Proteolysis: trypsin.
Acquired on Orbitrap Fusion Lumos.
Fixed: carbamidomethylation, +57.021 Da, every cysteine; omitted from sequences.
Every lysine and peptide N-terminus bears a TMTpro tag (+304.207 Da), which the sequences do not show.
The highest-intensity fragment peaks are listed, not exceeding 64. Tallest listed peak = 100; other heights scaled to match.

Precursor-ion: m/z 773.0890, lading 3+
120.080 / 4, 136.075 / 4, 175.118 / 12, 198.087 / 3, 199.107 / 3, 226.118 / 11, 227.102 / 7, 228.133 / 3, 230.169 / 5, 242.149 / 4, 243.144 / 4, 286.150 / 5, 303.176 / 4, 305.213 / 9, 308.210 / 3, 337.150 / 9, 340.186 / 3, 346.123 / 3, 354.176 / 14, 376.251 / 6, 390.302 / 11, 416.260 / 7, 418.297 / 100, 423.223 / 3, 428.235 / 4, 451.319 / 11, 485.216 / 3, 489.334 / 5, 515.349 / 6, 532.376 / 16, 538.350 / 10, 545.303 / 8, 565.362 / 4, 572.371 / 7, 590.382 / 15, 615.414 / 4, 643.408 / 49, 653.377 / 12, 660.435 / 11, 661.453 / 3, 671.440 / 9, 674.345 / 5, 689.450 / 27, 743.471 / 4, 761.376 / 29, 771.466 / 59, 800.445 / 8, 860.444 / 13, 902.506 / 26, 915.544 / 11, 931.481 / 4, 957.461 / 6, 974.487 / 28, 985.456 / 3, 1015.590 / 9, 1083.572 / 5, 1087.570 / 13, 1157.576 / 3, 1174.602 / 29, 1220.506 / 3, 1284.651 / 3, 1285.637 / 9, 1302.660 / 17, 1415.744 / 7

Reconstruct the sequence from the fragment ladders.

The precursor's neutral mass is 2316.245 Da, given m/z 773.0890 and charge 3+.

Series: y; read from: C-terminus; start: water plus a proton (19.018):
y1 175.118: +156.100 = R
y2 303.176: +128.058 = Q
y3 416.260: +113.084 = L/I
y4 545.303: +129.043 = E
y5 674.345: +129.042 = E
y6 761.376: +87.031 = S
y7 860.444: +99.068 = V
y8 974.487: +114.043 = N
y9 1087.570: +113.083 = L/I
y10 1174.602: +87.032 = S
y11 1302.660: +128.058 = Q
y12 1415.744: +113.084 = L/I
MH+ - last y ion: 901.51 = a gap of unknown composition

Here is the b series, read from the N-terminus and starting from a proton (1.007):
b1 418.297: +417.290 = L/I with the terminal +304.21
b2 515.349: +97.052 = P
b3 643.408: +128.059 = Q
b4 771.466: +128.058 = Q
b5 902.506: +131.040 = M
b6 1015.590: +113.084 = L/I

Peptide matched to the spectrum: LPQQMLQSLNVSEELQR, computed mass 2316.243 Da. Note that the steps do not separate L from I.

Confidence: 0.99
Fragment annotation: 175.118 = y1, 303.176 = y2, 416.260 = y3, 545.303 = y4, 674.345 = y5, 761.376 = y6, 860.444 = y7, 974.487 = y8, 1087.570 = y9, 1174.602 = y10, 1302.660 = y11, 1415.744 = y12, 418.297 = b1, 515.349 = b2, 643.408 = b3, 771.466 = b4, 902.506 = b5, 1015.590 = b6, 286.150 = y2-NH3, 957.461 = y8-NH3, 1157.576 = y10-NH3, 1284.651 = y11-H2O, 1285.637 = y11-NH3, 390.302 = a1, 615.414 = a3, 743.471 = a4, 226.118 = internal PQ, 228.133 = internal LN, 242.149 = internal LQ, 346.123 = internal SEE, 354.176 = internal PQQ, 485.216 = internal PQQM, 305.213 = whole tag